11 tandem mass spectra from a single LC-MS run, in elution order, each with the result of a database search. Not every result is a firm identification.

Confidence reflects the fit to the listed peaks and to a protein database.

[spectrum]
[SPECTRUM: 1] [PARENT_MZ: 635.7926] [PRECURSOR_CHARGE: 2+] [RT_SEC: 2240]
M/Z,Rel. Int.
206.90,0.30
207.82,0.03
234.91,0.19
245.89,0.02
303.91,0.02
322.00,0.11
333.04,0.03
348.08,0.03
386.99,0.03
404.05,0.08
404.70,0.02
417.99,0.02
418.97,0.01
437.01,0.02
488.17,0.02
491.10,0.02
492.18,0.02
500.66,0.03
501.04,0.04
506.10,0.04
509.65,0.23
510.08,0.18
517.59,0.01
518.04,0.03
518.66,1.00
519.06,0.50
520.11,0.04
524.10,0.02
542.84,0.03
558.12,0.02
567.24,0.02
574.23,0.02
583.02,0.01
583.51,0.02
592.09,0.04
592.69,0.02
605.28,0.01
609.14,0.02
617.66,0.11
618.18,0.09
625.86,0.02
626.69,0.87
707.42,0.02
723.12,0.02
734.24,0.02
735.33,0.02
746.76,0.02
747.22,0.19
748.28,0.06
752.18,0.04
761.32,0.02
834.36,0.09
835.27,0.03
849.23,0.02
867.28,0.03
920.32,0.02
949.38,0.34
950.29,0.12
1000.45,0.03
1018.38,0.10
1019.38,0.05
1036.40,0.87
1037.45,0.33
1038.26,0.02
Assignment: SFSN(deam)SDIDASVK
Certainty: 99%
Annotation: {"a2": 206.90, "b2": 234.91, "b3": 322.00, "y3": 333.04, "y4-NH3": 386.99, "y4": 404.05, "y5-H2O": 501.04, "b5-H2O": 506.10, "y10-H2O++": 509.65, "y10++": 518.66, "y5": 519.06, "y5 isotope": 520.11, "b5": 524.10, "y11++": 592.09, "p-H2O++": 626.69, "b7-H2O": 734.24, "y7": 747.22, "y7 isotope": 748.28, "b7": 752.18, "y8": 834.36, "y8 isotope": 835.27, "b8": 867.28, "b9-H2O": 920.32, "y9": 949.38, "y9 isotope": 950.29, "y10-H2O": 1018.38, "y10": 1036.40, "y10 isotope": 1037.45}

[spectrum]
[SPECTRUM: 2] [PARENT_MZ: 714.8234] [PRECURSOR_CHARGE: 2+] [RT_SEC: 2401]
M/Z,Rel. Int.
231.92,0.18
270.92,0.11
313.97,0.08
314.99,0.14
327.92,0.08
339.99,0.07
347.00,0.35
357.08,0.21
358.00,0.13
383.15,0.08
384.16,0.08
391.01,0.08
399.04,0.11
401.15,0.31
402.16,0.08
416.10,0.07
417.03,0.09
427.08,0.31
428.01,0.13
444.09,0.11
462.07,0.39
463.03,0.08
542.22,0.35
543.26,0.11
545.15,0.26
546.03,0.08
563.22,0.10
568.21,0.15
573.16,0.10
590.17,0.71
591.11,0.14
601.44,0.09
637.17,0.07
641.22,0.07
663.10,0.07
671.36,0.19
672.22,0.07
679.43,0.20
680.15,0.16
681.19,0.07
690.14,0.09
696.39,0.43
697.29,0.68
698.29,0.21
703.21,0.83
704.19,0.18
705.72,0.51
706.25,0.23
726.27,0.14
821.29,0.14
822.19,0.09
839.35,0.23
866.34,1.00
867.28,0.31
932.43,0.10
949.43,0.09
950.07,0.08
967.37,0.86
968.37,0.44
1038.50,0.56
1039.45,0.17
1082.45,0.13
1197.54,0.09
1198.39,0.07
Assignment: FGGEATYIQDN(deam)GR
Certainty: 98%
Annotation: {"y2": 231.92, "y3": 347.00, "b4": 391.01, "b5-H2O or y4-H2O": 444.09, "y4 or b5": 462.07, "b6-H2O": 545.15, "b6-H2O isotope": 546.03, "b6": 563.22, "y5-NH3": 573.16, "y5": 590.17, "y5 isotope": 591.11, "y12++": 641.22, "y6": 703.21, "y6 isotope": 704.19, "p-H2O++": 705.72, "b7": 726.27, "b8-H2O": 821.29, "b8-H2O isotope": 822.19, "b8": 839.35, "y7": 866.34, "y7 isotope": 867.28, "b9-H2O or y8-H2O": 949.43, "y8": 967.37, "y8 isotope": 968.37, "y9": 1038.50, "y9 isotope": 1039.45, "b10": 1082.45, "b11": 1197.54, "b11 isotope": 1198.39}

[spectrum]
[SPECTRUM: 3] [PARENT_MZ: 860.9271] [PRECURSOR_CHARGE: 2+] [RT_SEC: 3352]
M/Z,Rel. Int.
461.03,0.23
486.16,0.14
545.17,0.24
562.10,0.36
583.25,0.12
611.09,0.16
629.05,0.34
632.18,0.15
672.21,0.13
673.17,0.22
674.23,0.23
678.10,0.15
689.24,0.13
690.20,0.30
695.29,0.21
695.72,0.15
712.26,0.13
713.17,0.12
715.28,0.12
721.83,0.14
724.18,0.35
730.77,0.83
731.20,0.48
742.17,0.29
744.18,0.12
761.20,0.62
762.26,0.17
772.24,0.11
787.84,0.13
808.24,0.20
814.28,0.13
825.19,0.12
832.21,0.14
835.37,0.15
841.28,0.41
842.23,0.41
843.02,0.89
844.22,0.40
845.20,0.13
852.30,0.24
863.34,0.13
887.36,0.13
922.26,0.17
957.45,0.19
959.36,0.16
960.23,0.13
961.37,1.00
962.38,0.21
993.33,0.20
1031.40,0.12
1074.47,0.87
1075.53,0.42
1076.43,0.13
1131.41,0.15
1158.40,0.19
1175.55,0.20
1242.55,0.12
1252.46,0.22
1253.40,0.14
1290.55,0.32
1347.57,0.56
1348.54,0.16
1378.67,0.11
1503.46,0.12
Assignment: EMLGN(deam)TLVTAQTGEAGK
Certainty: 98%
Annotation: {"y5": 461.03, "y6-NH3": 545.17, "y6": 562.10, "b6-H2O": 629.05, "y7-H2O": 672.21, "y7-NH3": 673.17, "y14++": 674.23, "y7": 690.20, "y15++": 730.77, "b7-H2O": 742.17, "y8": 761.20, "y8 isotope": 762.26, "b8-H2O": 841.28, "y10": 961.37, "y10 isotope": 962.38, "b10": 1031.40, "y11": 1074.47, "y11 isotope": 1075.53, "a11": 1131.41, "y12": 1175.55, "b12-H2O": 1242.55, "y13": 1290.55, "y14": 1347.57, "y14 isotope": 1348.54}

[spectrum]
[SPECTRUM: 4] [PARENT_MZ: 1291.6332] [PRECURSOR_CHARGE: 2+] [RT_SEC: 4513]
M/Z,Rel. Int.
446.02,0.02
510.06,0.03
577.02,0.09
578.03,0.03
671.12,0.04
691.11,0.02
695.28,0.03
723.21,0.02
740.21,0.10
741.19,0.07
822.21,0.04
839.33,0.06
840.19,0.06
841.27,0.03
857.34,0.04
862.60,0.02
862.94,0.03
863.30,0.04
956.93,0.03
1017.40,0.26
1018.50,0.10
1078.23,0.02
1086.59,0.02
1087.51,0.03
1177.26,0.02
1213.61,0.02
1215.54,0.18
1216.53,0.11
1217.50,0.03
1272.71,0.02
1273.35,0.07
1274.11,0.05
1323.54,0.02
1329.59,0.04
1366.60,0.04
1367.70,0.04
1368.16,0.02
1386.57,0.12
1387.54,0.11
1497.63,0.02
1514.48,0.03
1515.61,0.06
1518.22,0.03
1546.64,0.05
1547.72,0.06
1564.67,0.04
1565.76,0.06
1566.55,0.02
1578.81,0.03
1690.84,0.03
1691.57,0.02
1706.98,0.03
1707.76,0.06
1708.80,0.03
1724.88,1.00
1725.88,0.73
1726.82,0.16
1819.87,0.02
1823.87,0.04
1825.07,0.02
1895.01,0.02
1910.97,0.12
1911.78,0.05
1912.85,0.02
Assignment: YNMYVSVPLQGNPTPGTSTGDAIAK as its M+1 isotope
Certainty: 90%
Annotation: {"b5": 671.12, "b6-H2O": 740.21, "b7-H2O": 839.33, "b7-NH3": 840.19, "b7-NH3 isotope": 841.27, "b7": 857.34, "y18++": 862.94, "y9": 863.30, "y11": 1017.40, "y11 isotope": 1018.50, "y13": 1215.54, "y13 isotope": 1216.53, "y14": 1329.59, "b12": 1366.60, "b12 isotope": 1367.70, "y15": 1386.57, "y15 isotope": 1387.54, "y16-NH3": 1497.63, "b14-H2O": 1546.64, "b14-NH3": 1547.72, "b14": 1564.67, "a16": 1690.84, "y18-NH3": 1707.76, "y18-NH3 isotope": 1708.80, "y18": 1724.88, "y18 isotope": 1725.88, "b17": 1819.87, "y19": 1823.87, "y20": 1910.97, "y20 isotope": 1911.78}

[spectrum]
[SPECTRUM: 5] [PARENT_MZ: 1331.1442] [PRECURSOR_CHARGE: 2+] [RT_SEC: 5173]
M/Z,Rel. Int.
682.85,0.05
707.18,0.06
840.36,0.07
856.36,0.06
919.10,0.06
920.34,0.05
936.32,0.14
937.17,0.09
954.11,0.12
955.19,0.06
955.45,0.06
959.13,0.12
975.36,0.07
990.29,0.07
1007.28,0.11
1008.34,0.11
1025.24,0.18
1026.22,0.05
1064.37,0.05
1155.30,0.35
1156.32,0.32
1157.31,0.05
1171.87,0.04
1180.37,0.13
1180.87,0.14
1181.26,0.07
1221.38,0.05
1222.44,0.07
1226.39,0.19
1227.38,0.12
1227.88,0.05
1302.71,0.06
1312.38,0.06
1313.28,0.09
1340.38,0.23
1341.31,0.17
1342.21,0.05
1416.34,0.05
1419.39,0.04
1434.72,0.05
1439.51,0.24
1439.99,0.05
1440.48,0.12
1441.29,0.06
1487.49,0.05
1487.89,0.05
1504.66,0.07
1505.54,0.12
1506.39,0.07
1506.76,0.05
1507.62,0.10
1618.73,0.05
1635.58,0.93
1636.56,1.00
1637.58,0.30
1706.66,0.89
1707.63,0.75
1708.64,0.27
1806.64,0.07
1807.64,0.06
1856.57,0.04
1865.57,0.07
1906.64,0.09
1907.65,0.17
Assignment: ANDPNLETVAPVVNAPVYC(cam)DGAAFR as its M+1 isotope
Certainty: 90%
Annotation: {"b9-H2O": 936.32, "b9 or y18++": 954.11, "y8": 959.13, "b10-H2O": 1007.28, "b10-NH3": 1008.34, "b10": 1025.24, "b10 isotope": 1026.22, "y10": 1155.30, "y10 isotope": 1156.32, "y22++": 1180.87, "b12": 1221.38, "y11": 1226.39, "y11 isotope": 1227.38, "y12": 1340.38, "y12 isotope": 1341.31, "y13": 1439.51, "b15-H2O": 1487.49, "b15": 1505.54, "b15 isotope": 1506.39, "y15": 1635.58, "y15 isotope": 1636.56, "y16": 1706.66, "y16 isotope": 1707.63, "y18": 1906.64}

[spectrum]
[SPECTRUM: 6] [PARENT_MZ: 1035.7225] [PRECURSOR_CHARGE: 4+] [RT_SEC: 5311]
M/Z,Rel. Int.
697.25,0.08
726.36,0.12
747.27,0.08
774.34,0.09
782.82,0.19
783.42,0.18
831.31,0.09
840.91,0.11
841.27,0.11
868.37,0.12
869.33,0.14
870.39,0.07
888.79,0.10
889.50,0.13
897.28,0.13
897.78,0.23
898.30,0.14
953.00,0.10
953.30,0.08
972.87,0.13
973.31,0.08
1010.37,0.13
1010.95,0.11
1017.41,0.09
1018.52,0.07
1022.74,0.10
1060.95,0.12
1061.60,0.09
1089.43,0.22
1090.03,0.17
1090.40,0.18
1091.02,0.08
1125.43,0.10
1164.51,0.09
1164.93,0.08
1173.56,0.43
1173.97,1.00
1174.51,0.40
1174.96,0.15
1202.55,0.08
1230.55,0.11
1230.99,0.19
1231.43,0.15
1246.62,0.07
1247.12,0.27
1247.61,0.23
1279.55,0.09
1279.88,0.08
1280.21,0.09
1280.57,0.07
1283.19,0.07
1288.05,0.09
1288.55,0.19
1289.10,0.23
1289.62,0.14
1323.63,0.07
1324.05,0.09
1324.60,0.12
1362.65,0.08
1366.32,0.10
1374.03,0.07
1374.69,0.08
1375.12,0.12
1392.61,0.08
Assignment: M(ox)GPFPHDAPPSEITADNPAGTDGFEFVEFAHPEPETLR as its M+1 isotope
Certainty: 75%
Alternative assignments: M(ox)GPFPHDAPPSEITADN(deam)PAGTDGFEFVEFAHPEPETLR, 15%
Deamidation and a 13C precursor both add about 1 Da.
Annotation (top candidate): {"y6-H2O": 726.36, "b14++": 747.27, "b15++ or y21+++": 782.82, "y7 or a8": 841.27, "b8": 869.33, "b8 isotope": 870.39, "b21++ or y18++": 1060.95, "y19++": 1089.43, "y21++": 1173.97, "y22++": 1230.55, "b12": 1279.55, "y23++": 1288.05, "y24++": 1323.63, "y25++": 1374.03, "b13": 1392.61}

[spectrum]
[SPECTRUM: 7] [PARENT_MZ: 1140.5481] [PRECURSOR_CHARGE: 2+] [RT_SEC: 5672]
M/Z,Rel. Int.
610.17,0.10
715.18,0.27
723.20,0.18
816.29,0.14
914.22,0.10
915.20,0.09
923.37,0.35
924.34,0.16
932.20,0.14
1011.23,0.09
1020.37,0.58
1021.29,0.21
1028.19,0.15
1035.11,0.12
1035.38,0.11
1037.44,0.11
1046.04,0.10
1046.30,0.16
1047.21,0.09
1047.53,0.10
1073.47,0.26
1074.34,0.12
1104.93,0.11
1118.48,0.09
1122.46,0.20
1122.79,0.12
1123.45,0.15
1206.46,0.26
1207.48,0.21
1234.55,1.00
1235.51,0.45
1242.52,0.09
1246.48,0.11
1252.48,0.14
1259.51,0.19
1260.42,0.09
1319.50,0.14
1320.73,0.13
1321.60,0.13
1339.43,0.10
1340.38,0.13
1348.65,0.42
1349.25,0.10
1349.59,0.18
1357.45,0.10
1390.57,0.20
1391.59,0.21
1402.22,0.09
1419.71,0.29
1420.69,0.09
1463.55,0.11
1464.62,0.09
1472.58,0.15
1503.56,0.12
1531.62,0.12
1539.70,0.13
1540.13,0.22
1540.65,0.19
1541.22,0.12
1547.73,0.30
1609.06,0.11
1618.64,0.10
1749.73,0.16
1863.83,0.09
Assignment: MGQVGSTDIALWGFTPENVEK as its M+1 isotope
Certainty: 80%
Alternative assignments: MGQ(deam)VGSTDIALWGFTPENVEK, 5%
Deamidation and a 13C precursor both add about 1 Da.
Annotation (top candidate): {"y6": 715.18, "y7": 816.29, "y17-H2O++": 923.37, "y9": 1020.37, "y9 isotope": 1021.29, "y19++": 1046.04, "b11": 1073.47, "b11 isotope": 1074.34, "y10": 1206.46, "y10 isotope": 1207.48, "b12-NH3": 1242.52, "b12": 1259.51, "b12 isotope": 1260.42, "y11": 1319.50, "y12": 1390.57, "y12 isotope": 1391.59, "b14": 1463.55, "b14 isotope": 1464.62, "y13": 1503.56, "y14": 1618.64, "y17": 1863.83}

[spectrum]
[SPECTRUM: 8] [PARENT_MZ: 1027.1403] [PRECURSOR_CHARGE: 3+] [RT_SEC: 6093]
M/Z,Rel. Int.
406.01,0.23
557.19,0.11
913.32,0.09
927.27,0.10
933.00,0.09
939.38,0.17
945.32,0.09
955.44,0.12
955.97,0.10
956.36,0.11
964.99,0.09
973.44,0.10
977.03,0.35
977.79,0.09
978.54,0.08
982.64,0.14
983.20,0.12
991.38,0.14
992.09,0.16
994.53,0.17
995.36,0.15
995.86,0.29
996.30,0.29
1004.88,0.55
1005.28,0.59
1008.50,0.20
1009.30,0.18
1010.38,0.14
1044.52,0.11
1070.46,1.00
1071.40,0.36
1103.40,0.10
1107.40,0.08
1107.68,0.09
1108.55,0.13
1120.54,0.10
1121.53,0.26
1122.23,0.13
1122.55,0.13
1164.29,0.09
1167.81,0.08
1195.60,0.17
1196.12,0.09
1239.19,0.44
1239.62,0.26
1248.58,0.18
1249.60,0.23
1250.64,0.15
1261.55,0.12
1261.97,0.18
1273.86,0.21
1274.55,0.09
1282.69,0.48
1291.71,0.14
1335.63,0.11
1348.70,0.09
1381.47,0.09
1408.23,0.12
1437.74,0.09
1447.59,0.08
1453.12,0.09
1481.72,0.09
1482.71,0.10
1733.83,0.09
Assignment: AFEDGVDIHAMTASEMFGVPVEGMPGEVR as its M+1 isotope
Certainty: 85%
Annotation: {"y5": 557.19, "b17++": 927.27, "b18++ or y9-H2O": 955.44, "y9": 973.44, "b19++": 1005.28, "b20-H2O++": 1044.52, "y10": 1070.46, "y10 isotope": 1071.40, "b21++": 1103.40, "y21-H2O++": 1107.68, "b22++": 1167.81, "b23++": 1196.12, "b24++": 1261.97, "b28++": 1453.12}

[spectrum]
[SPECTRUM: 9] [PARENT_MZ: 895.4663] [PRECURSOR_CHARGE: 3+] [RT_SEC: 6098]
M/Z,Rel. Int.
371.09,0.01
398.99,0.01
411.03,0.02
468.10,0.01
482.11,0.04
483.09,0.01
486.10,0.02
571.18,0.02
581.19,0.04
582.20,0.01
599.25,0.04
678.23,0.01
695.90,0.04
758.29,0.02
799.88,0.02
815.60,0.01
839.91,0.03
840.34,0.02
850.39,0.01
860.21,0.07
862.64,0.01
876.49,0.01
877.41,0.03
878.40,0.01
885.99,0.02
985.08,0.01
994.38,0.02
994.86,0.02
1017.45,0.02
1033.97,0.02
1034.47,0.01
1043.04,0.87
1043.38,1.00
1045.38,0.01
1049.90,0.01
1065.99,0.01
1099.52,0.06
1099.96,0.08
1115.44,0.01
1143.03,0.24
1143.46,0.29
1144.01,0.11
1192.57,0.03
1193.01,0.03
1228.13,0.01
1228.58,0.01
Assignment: LDAVSLPPVIYPYWHQLNTVSDR as its M+1 isotope
Certainty: 90%
Annotation: {"b6-H2O": 581.19, "b6-H2O isotope": 582.20, "b6": 599.25, "y17+++": 695.90, "y13++": 839.91, "y16++": 994.86, "y17++": 1043.38, "y18++": 1099.96, "y19++": 1143.46, "y20++": 1192.57}

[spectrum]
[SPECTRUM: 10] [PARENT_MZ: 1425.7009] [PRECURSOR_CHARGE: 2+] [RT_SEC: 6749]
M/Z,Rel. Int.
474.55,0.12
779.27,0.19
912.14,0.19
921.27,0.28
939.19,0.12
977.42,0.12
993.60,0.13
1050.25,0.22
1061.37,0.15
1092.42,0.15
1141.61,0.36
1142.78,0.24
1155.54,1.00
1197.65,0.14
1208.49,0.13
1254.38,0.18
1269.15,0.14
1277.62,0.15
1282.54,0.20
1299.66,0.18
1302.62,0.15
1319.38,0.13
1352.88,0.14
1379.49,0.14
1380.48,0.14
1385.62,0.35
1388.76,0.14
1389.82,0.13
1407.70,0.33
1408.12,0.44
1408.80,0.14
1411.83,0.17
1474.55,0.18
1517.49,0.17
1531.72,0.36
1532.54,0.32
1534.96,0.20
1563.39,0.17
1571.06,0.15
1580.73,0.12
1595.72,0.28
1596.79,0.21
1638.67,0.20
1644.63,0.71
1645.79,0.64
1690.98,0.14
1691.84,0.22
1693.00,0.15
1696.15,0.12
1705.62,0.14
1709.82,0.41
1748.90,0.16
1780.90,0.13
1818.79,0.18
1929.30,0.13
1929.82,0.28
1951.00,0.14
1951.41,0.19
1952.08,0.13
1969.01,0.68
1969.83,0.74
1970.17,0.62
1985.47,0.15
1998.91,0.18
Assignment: ALELNPDQ(deam)PQVLNYLGYSWIDMNR
Certainty: 40%
Alternative assignments: ALELN(deam)PDQPQVLNYLGYSWIDMNR, 30%; ALELNPDQPQ(deam)VLNYLGYSWIDMNR, 15%
Annotation (top candidate): {"y7": 921.27, "y9": 1141.61, "y9 isotope": 1142.78, "y19++": 1155.54, "y10": 1254.38, "y21++": 1269.15, "b12-NH3": 1302.62, "y12": 1531.72, "y12 isotope": 1532.54, "y13": 1644.63, "y13 isotope": 1645.79, "b15-H2O": 1691.84, "b15-H2O isotope": 1693.00, "b15": 1709.82, "b16-H2O": 1748.90, "b17": 1929.82, "y16-H2O": 1951.00, "y16": 1969.01, "y16 isotope": 1969.83, "b18-H2O": 1998.91}

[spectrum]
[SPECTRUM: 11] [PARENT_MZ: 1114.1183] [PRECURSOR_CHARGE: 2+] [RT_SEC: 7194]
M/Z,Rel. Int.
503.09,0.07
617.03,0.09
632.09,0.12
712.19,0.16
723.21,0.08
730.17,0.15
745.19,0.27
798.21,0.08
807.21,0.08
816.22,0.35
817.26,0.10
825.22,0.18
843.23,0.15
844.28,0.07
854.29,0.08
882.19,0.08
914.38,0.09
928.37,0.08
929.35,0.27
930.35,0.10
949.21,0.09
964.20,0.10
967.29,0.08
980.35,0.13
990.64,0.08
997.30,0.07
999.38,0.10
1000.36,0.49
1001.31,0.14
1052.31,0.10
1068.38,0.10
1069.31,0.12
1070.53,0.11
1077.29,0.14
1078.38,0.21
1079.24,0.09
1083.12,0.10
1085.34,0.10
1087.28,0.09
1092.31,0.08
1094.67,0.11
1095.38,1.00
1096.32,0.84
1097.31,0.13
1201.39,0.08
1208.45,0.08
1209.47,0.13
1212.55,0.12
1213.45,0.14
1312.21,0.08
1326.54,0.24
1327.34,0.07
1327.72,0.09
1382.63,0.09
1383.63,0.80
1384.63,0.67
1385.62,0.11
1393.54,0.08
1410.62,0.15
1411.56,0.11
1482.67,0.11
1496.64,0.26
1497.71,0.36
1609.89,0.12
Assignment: IDTEGTLLGNVIALALEAN(deam)GIK as its M+1 isotope
Certainty: 25%
Annotation: {"y5": 503.09, "b6": 617.03, "y6": 632.09, "b7-H2O": 712.19, "b7": 730.17, "y7": 745.19, "y8-H2O": 798.21, "y8": 816.22, "y8 isotope": 817.26, "b8-H2O": 825.22, "b8": 843.23, "b8 isotope": 844.28, "b9-H2O": 882.19, "y9": 929.35, "y9 isotope": 930.35, "b10-NH3": 997.30, "y20++": 999.38, "y10": 1000.36, "y10 isotope": 1001.31, "a11": 1085.34, "b11-H2O": 1095.38, "b11-H2O isotope": 1096.32, "b12-H2O": 1208.45, "b12-NH3": 1209.47, "y12": 1212.55, "y13": 1326.54, "a14": 1382.63, "y14": 1383.63, "y14 isotope": 1384.63, "b14-NH3": 1393.54, "b14": 1410.62, "b14 isotope": 1411.56, "y15": 1496.64, "y16": 1609.89}

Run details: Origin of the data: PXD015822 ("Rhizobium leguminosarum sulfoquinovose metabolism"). Sample origin: Rhizobium cf. leguminosarum. The sample: material: whole cell lysate; treatment: sulfoquinovose. Protein cleavage by trypsin. The instrument was LTQ Orbitrap Elite, and the fragmentation method was CID. Fragment m/z values are accurate only to about 0.5.